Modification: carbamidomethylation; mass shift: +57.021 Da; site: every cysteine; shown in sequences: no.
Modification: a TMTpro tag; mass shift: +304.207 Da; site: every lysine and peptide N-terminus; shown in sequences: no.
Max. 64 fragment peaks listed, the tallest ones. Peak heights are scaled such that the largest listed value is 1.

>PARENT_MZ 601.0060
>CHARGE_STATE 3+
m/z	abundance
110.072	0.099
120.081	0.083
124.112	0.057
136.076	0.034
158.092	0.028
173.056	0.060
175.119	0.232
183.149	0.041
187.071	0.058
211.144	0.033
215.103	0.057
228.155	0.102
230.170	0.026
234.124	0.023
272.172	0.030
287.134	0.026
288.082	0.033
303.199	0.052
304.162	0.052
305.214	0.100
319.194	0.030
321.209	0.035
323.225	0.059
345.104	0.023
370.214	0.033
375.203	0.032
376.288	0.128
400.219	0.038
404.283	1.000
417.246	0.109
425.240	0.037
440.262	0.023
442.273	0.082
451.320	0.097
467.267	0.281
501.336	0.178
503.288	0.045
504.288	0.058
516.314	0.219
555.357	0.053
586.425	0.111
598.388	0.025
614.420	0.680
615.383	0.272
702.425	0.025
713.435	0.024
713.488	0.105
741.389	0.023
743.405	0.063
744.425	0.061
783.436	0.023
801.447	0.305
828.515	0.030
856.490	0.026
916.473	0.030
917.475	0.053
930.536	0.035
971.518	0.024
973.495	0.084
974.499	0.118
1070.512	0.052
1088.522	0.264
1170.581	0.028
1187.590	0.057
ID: VPIVDGDGEVVLER
Est. probability: 99%
Formula: C73[13C]7H134N18[15N]2O26 | Mass error: +0.4 ppm | Intensity explained: 72% | Bonds covered: 13 of 13 | From protein: Complement C3 (C3, A0A9F2KVZ1) | Residues the ladder does not order: none
Ion assignments:
- 158.092: y1-NH3
- 173.056: int. DG
- 175.119: y1
- 183.149: int. PI-CO
- 187.071: int. GE
- 211.144: int. PI
- 215.103: int. VD
- 287.134: y2-NH3
- 288.082: int. DGD
- 304.162: y2
- 305.214: tag ion
- 345.104: int. DGDG
- 376.288: a1
- 400.219: y3-NH3
- 404.283: b1
- 417.246: y3
- 425.240: int. PIVD
- 501.336: b2
- 516.314: y4
- 586.425: a3
- 614.420: b3
- 615.383: y5
- 713.488: b4
- 744.425: y6
- 783.436: y7-H2O
- 801.447: y7
- 828.515: b5
- 916.473: y8
- 973.495: y9
- 1070.512: y10-H2O
- 1088.522: y10
- 1187.590: y11

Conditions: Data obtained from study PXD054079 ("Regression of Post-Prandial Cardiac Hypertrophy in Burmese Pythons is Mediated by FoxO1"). Organism(s): Python bivittatus. Protease used: trypsin. Which instrument? Q Exactive HF-X. Fragment peaks have been charge-reduced to 1+ wherever their charge could be determined.